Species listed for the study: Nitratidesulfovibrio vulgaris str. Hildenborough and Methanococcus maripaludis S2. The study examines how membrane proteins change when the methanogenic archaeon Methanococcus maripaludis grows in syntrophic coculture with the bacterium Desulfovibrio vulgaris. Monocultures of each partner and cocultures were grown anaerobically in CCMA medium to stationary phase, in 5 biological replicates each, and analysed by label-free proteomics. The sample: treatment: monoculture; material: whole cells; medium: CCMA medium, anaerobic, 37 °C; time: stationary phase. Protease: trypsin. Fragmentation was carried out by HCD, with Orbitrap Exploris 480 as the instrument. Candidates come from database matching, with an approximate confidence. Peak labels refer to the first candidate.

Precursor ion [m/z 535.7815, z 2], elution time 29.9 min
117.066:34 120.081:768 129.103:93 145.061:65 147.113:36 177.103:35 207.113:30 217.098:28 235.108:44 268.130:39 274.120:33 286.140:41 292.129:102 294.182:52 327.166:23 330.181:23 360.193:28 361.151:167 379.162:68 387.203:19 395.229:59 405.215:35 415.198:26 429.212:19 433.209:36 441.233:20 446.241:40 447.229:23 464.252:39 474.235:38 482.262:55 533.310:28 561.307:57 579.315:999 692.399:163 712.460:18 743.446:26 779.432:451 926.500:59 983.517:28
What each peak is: 147.11 y1; 294.18 y2; 395.23 y3; 482.26 y4; 579.32 y5; 692.40 y6; 779.43 y7; 926.50 y8; 983.52 y9; 145.06 b2; 292.13 b3; 379.16 b4; 129.10 y1-H2O; 464.25 y4-H2O; 561.31 y5-H2O; 274.12 b3-H2O; 361.15 b4-H2O; 474.24 b5-H2O; 117.07 a2; 207.11 int FS-CO; 217.10 int FS-H2O; 235.11 int FS; 268.13 int PST-H2O; 286.14 int PST; 405.22 int GFSI; 433.21 int PSTF; 120.08 imm. F
Call: SGFSIPSTFK (prob. 0.99)
PTMs: none | Molecular formula: C50H75N11O15 | Monoisotopic mass: 1069.5444 Da | Bond coverage: 9 of 9 | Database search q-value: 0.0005 | From protein: Tungsten containing formylmethanofuran dehydrogenase, subunit A (fwdA, Q6LXU8) | Position in protein: 90-99 | Peptide ends: one end was not made by the enzyme